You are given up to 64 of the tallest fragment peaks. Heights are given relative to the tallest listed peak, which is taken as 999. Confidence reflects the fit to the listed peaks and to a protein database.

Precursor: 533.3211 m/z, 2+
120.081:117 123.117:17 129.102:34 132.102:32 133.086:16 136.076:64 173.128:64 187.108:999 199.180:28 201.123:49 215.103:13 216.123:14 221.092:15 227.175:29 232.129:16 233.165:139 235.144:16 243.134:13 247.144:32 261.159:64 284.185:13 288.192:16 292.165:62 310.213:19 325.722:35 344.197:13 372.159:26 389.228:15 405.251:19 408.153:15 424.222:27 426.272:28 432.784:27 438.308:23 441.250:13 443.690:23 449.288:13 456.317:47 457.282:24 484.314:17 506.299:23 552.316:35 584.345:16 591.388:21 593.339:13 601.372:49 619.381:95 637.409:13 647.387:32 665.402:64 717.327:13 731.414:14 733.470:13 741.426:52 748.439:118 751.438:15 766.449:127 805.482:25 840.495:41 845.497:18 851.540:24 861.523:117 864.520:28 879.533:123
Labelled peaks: 187.108 (y2), 233.165 (a2), 766.449 (b6), 879.533 (b7), 748.439 (b6-H2O), 120.081 (immonium F), 861.523 (b7-H2O), 261.159 (b2), 136.076 (immonium Y), 665.402 (b5), 292.165 (int YK), 456.317 (int KITI), 552.316 (b4), 647.387 (b5-H2O), 424.222 (b3), 805.482 (y7), 851.540 (a7), 506.299 (int YKIT), 405.251 (int LYK), 637.409 (a5)
Sequences that fit:
1. FLYKITIPA [99%]
Chemical formula: C54H84N10O12; Monoisotopic mass: 1064.6270 Da; Cleavages seen: 6 of 8; Protein: APOBEC1 complementation factor (A1CF, Q9NQ94); Protein positions: 479-487; Organism: Homo sapiens; Order not fixed by the main ion series: F1-L2, P8-A9

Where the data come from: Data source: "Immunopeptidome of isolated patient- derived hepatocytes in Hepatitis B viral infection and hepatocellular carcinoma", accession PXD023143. This sample is of Homo sapiens origin. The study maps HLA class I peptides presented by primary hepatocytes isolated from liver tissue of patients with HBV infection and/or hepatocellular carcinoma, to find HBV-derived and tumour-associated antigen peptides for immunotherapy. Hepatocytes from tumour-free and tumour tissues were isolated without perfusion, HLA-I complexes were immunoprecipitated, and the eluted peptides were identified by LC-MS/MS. The sample: extract: HLA-I bound peptides (immunoprecipitation). No protease digestion was performed before the peptides were measured. Setup: Orbitrap Fusion Lumos, HCD.